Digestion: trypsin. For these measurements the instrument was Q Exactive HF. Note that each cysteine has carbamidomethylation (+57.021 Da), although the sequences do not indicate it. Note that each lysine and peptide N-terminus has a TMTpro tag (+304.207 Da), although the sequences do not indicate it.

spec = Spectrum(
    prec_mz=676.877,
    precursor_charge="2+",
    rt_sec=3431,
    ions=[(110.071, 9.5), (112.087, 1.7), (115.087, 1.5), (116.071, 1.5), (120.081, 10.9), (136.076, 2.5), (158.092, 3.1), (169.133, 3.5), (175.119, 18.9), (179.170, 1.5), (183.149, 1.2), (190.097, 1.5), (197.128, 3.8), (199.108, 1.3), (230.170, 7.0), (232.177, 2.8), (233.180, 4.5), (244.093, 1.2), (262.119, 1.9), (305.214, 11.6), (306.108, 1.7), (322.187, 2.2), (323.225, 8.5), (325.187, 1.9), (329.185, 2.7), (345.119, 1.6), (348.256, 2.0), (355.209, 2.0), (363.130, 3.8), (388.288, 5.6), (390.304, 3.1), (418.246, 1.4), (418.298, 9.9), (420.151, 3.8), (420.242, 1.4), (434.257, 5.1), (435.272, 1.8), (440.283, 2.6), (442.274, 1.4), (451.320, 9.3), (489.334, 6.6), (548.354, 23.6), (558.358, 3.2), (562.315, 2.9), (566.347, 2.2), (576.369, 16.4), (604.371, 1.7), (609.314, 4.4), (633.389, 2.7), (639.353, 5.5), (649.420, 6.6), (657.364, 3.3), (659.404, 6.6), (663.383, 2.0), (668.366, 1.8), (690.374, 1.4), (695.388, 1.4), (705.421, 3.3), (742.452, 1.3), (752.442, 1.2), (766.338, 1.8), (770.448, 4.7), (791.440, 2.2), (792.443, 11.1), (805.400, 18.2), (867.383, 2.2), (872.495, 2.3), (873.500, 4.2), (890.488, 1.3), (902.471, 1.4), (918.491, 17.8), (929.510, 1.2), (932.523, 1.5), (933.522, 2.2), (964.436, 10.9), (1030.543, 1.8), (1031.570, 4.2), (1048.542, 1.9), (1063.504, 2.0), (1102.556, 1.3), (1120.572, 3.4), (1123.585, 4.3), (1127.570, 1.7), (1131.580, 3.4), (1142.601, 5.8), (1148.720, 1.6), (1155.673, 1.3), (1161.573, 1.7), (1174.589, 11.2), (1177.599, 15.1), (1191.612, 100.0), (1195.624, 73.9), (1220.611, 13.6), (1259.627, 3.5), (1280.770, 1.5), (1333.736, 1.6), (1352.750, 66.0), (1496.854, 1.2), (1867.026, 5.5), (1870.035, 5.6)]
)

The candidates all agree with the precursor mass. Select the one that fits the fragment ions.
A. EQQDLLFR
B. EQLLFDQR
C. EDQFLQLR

Candidate A. Count the b and y ions that match: 12 for A, 4 for B and 2 for C.

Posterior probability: 0.99
Matched peaks:
ion	m/z
y1	175.119
y2	322.187
y3	435.272
y4	548.354
y5	663.383
y6	791.440
b1	434.257
b2	562.315
b3	690.374
b4	805.400
b5	918.491
b6	1031.570
y1-NH3	158.092
y3-NH3	418.246
y7-NH3	902.471
a5	890.488
p-NH3++	668.366
p	1352.750
imm R-NH3	112.087
imm F	120.081
intact tag	305.214